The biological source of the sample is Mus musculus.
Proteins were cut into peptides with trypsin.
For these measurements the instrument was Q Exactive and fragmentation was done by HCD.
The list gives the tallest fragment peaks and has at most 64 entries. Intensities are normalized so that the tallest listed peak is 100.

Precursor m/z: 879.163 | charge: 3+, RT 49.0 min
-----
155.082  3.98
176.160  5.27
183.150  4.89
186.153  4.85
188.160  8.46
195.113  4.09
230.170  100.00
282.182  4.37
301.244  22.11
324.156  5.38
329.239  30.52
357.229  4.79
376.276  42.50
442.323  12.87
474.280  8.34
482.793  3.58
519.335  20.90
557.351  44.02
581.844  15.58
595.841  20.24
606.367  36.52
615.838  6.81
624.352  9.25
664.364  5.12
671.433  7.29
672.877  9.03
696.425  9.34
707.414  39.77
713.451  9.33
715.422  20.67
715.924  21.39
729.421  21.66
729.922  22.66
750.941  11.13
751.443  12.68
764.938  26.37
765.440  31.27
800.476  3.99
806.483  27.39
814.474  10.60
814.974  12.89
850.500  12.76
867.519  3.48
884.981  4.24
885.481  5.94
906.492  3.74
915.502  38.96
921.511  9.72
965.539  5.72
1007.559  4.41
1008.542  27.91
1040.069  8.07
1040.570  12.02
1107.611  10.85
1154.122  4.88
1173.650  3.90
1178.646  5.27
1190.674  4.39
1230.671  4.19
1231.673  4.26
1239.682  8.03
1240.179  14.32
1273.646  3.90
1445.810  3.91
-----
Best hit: [+229.1629]-VLDRPGPPEGPLAVSDVTSE[+14.0157]K[+229.1629]
Confidence: high, 90%
Also possible: n/a
PTMs: a TMT 6/10/11-plex tag on the N-terminus, methylation on E20 and a TMT 6/10/11-plex tag on K21
Molecular formula: C111[13C]8H197N27[15N]2O37
Share of listed intensity explained: 84%
Backbone bonds with an ion: 18 of 20
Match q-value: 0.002
Source protein: Titin (Ttn, A2ASS6)
Peak labels:
-----
155.082  3.98 int. PG
176.160  5.27 ?
183.150  4.89 ?
186.153  4.85 ?
188.160  8.46 ?
195.113  4.09 int. PP
230.170  100.00 tag ion
282.182  4.37 int. PLA
301.244  22.11 a1
324.156  5.38 int. PPE
329.239  30.52 b1
357.229  4.79 b4++
376.276  42.50 y1
442.323  12.87 b2
474.280  8.34 b7-NH3++
482.793  3.58 b7++
519.335  20.90 y2
557.351  44.02 b3
581.844  15.58 ?
595.841  20.24 b9++
606.367  36.52 y3
615.838  6.81 b10-NH3++
624.352  9.25 b10++
664.364  5.12 b11-NH3++
671.433  7.29 ?
672.877  9.03 b11++
696.425  9.34 b4-NH3
707.414  39.77 y4
713.451  9.33 b4
715.422  20.67 ?
715.924  21.39 ?
729.421  21.66 b12++
729.922  22.66 b12++ iso1
750.941  11.13 ?
751.443  12.68 ?
764.938  26.37 b13++
765.440  31.27 b13++ iso1
800.476  3.99 ?
806.483  27.39 y5
814.474  10.60 b14++
814.974  12.89 b14++ iso1
850.500  12.76 b6-NH3
867.519  3.48 b6
884.981  4.24 y15++
885.481  5.94 y15++ iso1
906.492  3.74 b16-H2O++
915.502  38.96 b16++
921.511  9.72 y6
965.539  5.72 ?
1007.559  4.41 ?
1008.542  27.91 y7
1040.069  8.07 y18++
1040.570  12.02 y18++ iso1
1107.611  10.85 y8
1154.122  4.88 y20++
1173.650  3.90 b9-NH3
1178.646  5.27 y9
1190.674  4.39 b9
1230.671  4.19 b10-NH3
1231.673  4.26 b10-NH3 iso1
1239.682  8.03 ?
1240.179  14.32 ?
1273.646  3.90 ?
1445.810  3.91 y12
-----